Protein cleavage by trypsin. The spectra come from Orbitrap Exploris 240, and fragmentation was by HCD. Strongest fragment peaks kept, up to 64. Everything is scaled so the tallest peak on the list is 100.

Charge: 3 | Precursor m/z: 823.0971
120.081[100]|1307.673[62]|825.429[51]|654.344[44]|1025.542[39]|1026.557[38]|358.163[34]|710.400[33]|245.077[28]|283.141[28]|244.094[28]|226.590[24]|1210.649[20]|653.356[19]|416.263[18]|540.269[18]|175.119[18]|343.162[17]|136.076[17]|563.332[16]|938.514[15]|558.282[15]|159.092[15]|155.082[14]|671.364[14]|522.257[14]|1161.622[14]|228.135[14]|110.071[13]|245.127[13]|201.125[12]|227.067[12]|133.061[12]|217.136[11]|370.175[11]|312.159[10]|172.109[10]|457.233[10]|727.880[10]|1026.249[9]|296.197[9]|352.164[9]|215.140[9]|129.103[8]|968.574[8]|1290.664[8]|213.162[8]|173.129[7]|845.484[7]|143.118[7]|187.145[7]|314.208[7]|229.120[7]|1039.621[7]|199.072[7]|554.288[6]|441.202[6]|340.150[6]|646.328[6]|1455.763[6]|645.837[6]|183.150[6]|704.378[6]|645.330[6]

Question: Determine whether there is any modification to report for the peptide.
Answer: None.

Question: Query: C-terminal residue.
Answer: The residue is arginine (R).

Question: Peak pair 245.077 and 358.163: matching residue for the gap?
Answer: Taking the difference yields 113.086, in agreement with leucine or isoleucine (L/I), residue mass 113.084.

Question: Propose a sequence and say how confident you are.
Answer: EDIVTLVDQFPGQSIDFFGALR 99%

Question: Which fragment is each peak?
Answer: 175.12 = y1, 416.26 = y4, 563.33 = y5, 710.40 = y6, 825.43 = y7, 938.51 = y8, 1025.54 = y9, 1307.67 = y12, 654.34 = y12++, 727.88 = y13++, 245.08 = b2, 358.16 = b3, 457.23 = b4, 558.28 = b5, 671.36 = b6, 1290.66 = y12-NH3, 645.84 = y12-NH3++, 227.07 = b2-H2O, 340.15 = b3-H2O, 540.27 = b5-H2O, 653.36 = b6-H2O, 155.08 = internal PG, 173.13 = internal VT-CO, 187.15 = internal TL-CO, 201.13 = internal VT, 213.16 = internal IV, 215.14 = internal TL, 229.12 = internal DI, 244.09 = internal DQ, 283.14 = internal PGQ, 296.20 = internal IVT-H2O, 314.21 = internal IVT, 343.16 = internal VDQ, 352.16 = internal FFG, 370.18 = internal PGQS, 120.08 = F immonium

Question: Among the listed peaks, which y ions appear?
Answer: y1, y4, y5, y6, y7, y8, y9, y12 and y13.